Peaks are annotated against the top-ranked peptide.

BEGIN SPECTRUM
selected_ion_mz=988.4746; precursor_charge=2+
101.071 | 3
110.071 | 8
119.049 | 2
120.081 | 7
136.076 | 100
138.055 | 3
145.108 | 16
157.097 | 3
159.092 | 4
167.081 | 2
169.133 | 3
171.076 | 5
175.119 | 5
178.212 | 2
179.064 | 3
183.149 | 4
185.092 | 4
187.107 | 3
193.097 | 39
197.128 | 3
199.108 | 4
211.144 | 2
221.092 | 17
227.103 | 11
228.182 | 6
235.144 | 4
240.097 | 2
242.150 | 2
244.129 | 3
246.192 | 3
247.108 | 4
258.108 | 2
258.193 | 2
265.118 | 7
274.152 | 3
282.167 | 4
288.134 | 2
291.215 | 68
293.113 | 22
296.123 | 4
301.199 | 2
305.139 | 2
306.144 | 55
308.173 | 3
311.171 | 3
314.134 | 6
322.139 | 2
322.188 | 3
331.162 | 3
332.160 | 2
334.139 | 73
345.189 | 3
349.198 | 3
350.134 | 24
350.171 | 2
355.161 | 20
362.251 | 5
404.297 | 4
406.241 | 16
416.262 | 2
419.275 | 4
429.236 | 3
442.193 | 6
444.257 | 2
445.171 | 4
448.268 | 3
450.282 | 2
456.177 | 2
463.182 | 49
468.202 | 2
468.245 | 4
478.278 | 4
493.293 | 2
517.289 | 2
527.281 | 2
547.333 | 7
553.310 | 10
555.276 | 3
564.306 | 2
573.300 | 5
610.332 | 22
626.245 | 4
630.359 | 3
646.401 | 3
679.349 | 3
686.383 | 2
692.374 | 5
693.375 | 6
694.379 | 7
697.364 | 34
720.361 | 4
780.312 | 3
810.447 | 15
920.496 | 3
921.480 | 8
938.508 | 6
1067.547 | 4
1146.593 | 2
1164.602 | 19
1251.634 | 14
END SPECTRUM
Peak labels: {"Imm-Q": 101.071, "Imm-F": 120.081, "Imm-Y": 136.076, "whole tag": 145.108, "int SP-CO": 157.097, "int SP-H2O": 167.081, "b2": 171.076, "int SP": 185.092, "int VS": 187.107, "int GY-CO": 193.097, "int PE-CO": 199.108, "int GY": 221.092, "int PE": 227.103, "int EQ-H2O": 240.097, "int QL": 242.150, "int EQ": 258.108, "int YE-CO": 265.118, "y1": 291.215, "int YE": 293.113, "int SPE-H2O": 296.123, "a3": 306.144, "int SPE": 314.134, "int YVS-H2O": 332.160, "b3": 334.139, "int GYE": 350.134, "int YVS": 350.171, "int PEQ": 355.161, "y2": 406.241, "int SPEQ": 442.193, "b4-H2O": 445.171, "int YEY": 456.177, "b4": 463.182, "int PEQL": 468.245, "y3": 553.310, "int PEQLS": 555.276, "y4": 610.332, "b5": 626.245, "y5-H2O": 679.349, "y5": 697.364, "y6": 810.447, "y7-H2O": 920.496, "y7-NH3": 921.480, "y7": 938.508, "y8": 1067.547, "y9-H2O": 1146.593, "y9": 1164.602, "y10": 1251.634}
Sequences that fit: {"[Acetyl]-AGYEYVSPEQLSGFDK[iTRAQ4plex]": 0.99}
Mods: acetylation on the N-terminus and an iTRAQ 4-plex tag on K16
Backbone bonds with an ion: 14 of 15
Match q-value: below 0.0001
Precursor neutral mass: 1974.935 Da

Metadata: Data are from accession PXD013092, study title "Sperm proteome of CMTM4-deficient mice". The sample comes from Mus musculus. Conditions of this sample: material: sperm; itraq mix: Cmtm4 knockout and wild type. Enzyme used for proteolysis: trypsin. The measurements were made on Q Exactive.